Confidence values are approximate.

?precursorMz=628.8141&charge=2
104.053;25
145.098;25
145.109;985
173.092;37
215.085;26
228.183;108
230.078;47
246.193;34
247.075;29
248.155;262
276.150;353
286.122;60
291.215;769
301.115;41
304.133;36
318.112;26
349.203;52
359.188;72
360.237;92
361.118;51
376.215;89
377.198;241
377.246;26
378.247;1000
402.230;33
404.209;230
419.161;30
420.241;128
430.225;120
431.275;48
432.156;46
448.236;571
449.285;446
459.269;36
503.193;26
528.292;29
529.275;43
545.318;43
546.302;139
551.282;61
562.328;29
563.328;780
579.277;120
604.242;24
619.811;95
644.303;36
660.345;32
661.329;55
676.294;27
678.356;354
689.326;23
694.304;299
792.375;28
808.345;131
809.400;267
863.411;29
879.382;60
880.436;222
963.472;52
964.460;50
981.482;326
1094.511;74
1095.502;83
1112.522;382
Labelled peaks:
- y1 +K(+144.10), 291.215
- y2 +S, 378.247
- y3 +A, 449.285
- y4 +N, 563.328
- y5 +D, 678.356
- y6 +M, 809.400
- y7 +A, 880.436
- y8 +T, 981.482
- b1 +(+144.10)-M, 276.150
- b2 +T, 377.198
- b3 +A, 448.236
- b4 +M, 579.277
- b5 +D, 694.304
- b6 +N, 808.345
- b7 +A, 879.382
- y2-H2O, 360.237
- y3-H2O, 431.275
- y4-H2O, 545.318
- y4-NH3, 546.302
- y5-H2O, 660.345
- y5-NH3, 661.329
- y6-NH3, 792.375
- y7-NH3, 863.411
- y8-H2O, 963.472
- y8-NH3, 964.460
- b2-H2O, 359.188
- b3-H2O, 430.225
- b5-H2O, 676.294
- a1, 248.155
- a2, 349.203
- a3, 420.241
- a4, 551.282
- prec-H2O++, 619.811
- internal TA-CO, 145.098
- internal TA, 173.092
- internal DN, 230.078
- internal MD, 247.075
- internal TAM-H2O, 286.122
- internal DNA, 301.115
- internal TAM, 304.133
- internal AMD, 318.112
- internal MDN, 361.118
- internal TAMD, 419.161
- internal AMDN, 432.156
- immonium M, 104.053
- intact tag, 145.109
Assignment: (+144.10)-MTAMDNASK(+144.10)
How sure: 0.99
Other candidates: none in contention
Chemical formula: C45[13C]6H89N13[15N]2O17S2 | Monoisotopic mass: 1255.6144 Da | Precursor error: -0.6 ppm | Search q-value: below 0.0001 | From protein: ATP synthase F(1) complex subunit gamma, mitochondrial (Atp5f1c, Q91VR2) | Protein's organism: Mus musculus | Precursor neutral mass: 1255.614 Da | Order not shown by the fragments: none

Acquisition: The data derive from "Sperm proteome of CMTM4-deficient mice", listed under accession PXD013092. The sample derives from Mus musculus. Sample details: material: sperm; itraq mix: Cmtm4 knockout and wild type. Proteins were digested with trypsin. The mass spectrometer used for acquisition was Q Exactive.